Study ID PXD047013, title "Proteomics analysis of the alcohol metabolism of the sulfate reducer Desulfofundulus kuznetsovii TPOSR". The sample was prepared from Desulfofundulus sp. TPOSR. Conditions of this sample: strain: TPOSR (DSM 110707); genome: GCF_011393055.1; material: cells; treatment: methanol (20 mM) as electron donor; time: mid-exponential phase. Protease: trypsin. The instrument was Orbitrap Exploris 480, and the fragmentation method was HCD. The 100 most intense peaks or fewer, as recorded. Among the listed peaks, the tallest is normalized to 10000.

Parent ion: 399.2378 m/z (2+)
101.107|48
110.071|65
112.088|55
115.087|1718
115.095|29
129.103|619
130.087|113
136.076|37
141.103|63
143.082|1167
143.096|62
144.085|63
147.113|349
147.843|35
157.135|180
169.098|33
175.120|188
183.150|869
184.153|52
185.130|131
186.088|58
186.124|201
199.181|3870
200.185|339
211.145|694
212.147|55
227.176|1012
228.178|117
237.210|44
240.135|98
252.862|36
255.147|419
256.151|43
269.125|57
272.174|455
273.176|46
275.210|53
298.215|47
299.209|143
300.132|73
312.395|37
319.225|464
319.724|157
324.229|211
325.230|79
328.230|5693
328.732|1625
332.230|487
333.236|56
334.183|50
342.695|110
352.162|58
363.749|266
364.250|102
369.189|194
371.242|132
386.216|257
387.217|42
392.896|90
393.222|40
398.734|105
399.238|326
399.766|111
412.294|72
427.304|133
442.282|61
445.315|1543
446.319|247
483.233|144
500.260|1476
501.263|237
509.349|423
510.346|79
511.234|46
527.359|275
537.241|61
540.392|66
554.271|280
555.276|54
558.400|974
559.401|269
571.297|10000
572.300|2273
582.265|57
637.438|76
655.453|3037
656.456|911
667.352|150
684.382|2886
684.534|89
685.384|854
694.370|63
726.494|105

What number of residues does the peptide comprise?
Length: 7 residues.

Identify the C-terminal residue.
Arginine, written R.

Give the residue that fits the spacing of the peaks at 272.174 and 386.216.
Gap 114.042: asparagine (N), residue mass 114.043.

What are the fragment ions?
Imm-R-NH3 = 112.088, int LA-CO = 157.135, y1 = 175.120, int LA = 185.130, int AN = 186.088, a2 = 199.181, a2 13C = 200.185, b2 = 227.176, b2 13C = 228.178, y2-NH3 = 255.147, y2-NH3 13C = 256.151, y2 = 272.174, y2 13C = 273.176, b3 = 298.215, int ANN = 300.132, y6-NH3(2+) = 334.183, y6(2+) = 342.695, y3-NH3 = 369.189, y3 = 386.216, y3 13C = 387.217, p(2+) = 399.238, y4-NH3 = 483.233, y4 = 500.260, y4 13C = 501.263, y5-NH3 = 554.271, y5-NH3 13C = 555.276, y5 = 571.297, y5 13C = 572.300, y6-NH3 = 667.352, y6 = 684.382, y6 13C = 685.384

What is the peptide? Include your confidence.
* LLANNPR: 99%

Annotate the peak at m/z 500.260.
m/z 500.260 is assigned as y4, that is, the last 4 residues (NNPR), charge 1+.

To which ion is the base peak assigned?
At m/z 571.297: y5, corresponding to the last 5 residues (ANNPR), charge 1+.